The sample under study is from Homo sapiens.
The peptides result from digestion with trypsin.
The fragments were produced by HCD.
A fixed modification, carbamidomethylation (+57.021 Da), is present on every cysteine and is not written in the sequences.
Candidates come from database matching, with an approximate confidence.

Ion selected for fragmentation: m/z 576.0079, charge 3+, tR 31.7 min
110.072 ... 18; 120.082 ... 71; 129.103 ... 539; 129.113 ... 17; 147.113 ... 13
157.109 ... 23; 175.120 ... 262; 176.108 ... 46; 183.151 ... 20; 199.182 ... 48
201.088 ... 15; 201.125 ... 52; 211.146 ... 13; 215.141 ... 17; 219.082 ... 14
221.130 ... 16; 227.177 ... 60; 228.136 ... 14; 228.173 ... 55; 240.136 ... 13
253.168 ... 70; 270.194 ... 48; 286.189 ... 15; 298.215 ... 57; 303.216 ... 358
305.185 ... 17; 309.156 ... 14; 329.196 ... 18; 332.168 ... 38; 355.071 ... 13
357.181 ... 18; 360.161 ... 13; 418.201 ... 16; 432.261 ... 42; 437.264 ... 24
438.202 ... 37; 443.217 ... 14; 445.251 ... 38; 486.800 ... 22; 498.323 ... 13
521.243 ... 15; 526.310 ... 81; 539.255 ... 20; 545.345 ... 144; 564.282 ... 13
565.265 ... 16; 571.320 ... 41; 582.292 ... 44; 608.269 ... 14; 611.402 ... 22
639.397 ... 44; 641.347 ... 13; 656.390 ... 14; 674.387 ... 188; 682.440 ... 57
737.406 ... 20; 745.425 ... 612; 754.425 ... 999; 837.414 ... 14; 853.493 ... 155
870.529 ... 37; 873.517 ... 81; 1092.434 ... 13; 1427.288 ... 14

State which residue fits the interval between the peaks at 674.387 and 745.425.
The step is 71.038; alanine (A) has residue mass 71.037 and matches it.

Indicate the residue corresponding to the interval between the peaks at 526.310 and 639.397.
The distance between the peaks is 113.087, which fits the residue mass of leucine or isoleucine (L/I), 113.084.

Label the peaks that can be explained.
- 175.120: y1
- 303.216: y2
- 432.261: y3
- 545.345: y4
- 674.387: y5
- 745.425: y6
- 873.517: y7
- 437.264: y7²⁺
- 486.800: y8²⁺
- 270.194: b2
- 526.310: b4
- 639.397: b5
- 754.425: b6
- 853.493: b7
- 157.109: y1-H2O
- 286.189: y2-NH3
- 253.168: b2-NH3
- 611.402: a5
- 201.088: AE internal
- 228.173: VK internal
- 357.181: QID internal
- 443.217: AELE internal
- 129.113: immonium R

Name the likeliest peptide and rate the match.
{"LRQQIDVKAELEKR": 0.99}

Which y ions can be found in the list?
y1, y2, y3, y4, y5, y6, y7 and y8.

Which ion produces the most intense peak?
m/z 754.425 is b6: the first 6 residues (LRQQID), charge 1+.